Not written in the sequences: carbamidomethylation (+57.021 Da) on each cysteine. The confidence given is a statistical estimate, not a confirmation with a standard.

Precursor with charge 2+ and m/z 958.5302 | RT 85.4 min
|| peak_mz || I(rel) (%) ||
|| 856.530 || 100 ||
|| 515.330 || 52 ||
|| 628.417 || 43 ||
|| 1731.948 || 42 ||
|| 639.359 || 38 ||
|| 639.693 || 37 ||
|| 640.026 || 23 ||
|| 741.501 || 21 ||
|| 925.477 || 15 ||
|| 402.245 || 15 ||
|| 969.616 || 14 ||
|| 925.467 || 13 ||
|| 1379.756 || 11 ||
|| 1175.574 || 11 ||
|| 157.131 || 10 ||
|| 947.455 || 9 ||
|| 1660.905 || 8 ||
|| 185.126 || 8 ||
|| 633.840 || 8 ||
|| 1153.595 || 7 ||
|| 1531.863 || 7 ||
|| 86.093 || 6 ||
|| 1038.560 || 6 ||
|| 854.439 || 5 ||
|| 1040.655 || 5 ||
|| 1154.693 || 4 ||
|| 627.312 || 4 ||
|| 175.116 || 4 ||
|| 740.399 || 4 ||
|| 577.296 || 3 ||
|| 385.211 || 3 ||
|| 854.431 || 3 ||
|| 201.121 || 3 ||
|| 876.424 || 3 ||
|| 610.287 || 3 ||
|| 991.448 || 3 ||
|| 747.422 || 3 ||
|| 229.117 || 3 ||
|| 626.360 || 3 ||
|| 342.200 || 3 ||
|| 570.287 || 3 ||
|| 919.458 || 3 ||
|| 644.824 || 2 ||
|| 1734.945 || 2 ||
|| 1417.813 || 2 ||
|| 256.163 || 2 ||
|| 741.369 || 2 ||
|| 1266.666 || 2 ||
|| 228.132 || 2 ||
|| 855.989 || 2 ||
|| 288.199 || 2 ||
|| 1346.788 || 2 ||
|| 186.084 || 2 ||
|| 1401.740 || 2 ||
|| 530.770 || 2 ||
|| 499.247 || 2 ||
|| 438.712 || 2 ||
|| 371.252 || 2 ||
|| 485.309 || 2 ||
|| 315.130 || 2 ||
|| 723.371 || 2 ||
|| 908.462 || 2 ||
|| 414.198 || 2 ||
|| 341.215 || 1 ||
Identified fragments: none
Rank 1: none found

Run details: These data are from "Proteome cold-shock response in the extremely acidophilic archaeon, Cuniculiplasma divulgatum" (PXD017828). The sample analysed here came from Cuniculiplasma divulgatum. Sample conditions: strain: S5 (JCM 30642T); material: cells; medium: modified DSMZ medium 88. Protease for the digest: trypsin.